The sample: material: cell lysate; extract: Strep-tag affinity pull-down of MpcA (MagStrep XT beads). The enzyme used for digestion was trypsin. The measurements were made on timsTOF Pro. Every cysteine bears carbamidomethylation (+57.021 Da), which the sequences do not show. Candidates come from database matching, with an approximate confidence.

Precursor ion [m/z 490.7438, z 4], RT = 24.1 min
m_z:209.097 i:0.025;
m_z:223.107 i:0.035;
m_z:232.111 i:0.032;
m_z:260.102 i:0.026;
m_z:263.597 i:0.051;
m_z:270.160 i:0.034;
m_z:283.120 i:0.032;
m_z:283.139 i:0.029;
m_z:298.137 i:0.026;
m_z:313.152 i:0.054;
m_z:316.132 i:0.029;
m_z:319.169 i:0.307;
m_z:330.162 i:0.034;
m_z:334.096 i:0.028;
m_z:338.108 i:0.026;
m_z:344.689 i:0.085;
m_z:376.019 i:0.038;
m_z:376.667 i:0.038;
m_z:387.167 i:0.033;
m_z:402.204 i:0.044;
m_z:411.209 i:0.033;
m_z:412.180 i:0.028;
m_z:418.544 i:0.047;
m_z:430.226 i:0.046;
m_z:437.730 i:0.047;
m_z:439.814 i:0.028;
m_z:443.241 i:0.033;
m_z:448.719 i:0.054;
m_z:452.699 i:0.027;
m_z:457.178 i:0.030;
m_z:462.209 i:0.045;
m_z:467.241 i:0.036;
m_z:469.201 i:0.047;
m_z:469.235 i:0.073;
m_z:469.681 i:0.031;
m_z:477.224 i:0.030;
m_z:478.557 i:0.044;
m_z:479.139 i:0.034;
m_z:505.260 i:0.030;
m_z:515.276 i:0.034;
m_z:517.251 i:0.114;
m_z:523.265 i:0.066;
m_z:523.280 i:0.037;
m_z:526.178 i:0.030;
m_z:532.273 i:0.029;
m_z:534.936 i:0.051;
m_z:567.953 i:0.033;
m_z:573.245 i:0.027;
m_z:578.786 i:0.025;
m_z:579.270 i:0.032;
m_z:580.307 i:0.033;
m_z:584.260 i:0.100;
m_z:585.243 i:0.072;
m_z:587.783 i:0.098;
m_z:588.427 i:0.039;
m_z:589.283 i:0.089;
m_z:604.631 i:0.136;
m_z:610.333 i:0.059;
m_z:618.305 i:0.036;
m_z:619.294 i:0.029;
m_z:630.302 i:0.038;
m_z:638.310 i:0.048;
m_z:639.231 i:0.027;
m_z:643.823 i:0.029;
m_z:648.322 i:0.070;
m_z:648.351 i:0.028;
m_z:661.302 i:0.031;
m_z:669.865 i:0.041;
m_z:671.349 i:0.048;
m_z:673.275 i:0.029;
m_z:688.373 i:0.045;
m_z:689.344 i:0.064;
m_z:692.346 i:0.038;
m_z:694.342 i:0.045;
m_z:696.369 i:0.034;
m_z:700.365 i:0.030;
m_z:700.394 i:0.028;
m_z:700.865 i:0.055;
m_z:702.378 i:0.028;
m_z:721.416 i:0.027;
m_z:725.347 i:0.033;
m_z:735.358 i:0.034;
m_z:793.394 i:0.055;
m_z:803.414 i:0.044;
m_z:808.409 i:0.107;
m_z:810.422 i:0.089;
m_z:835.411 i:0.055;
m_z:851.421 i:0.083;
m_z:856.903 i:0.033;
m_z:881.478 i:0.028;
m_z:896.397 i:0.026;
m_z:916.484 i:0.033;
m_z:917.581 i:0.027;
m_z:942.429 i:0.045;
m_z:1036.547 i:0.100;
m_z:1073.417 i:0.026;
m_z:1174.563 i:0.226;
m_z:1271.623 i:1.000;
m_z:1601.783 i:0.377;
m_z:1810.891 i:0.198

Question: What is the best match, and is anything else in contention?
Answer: MQVDSKPEELDEIDRR
Confidence in the match: very high

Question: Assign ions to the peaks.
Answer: 688.373: y5, 344.689: y5++, 803.414: y6, 402.204: y6++, 916.484: y7, 523.265: y8++, 1174.563: y9, 587.783: y9++, 1271.623: y10, 700.365: y11++, 467.241: y11+++, 1601.783: y13, 260.102: b2, 579.270: b10++, 671.349: y5-NH3, 578.786: y9-H2O++, 735.358: y12-NH3++, 1810.891: y15-H2O, 457.178: b4-NH3, 232.111: a2, 430.226: internal VDSK

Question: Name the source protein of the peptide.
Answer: Chaperone protein ClpB (clpB, Q57B27), residues 404 to 419.

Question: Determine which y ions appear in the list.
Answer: y5, y6, y7, y8, y9, y10, y11 and y13.

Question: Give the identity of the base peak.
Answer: The ion observed at m/z 1271.623 is y10. It represents the last 10 residues (PEELDEIDRR), charge 1+.

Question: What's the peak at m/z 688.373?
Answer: m/z 688.373 is assigned as y5, that is, the last 5 residues (EIDRR), charge 1+.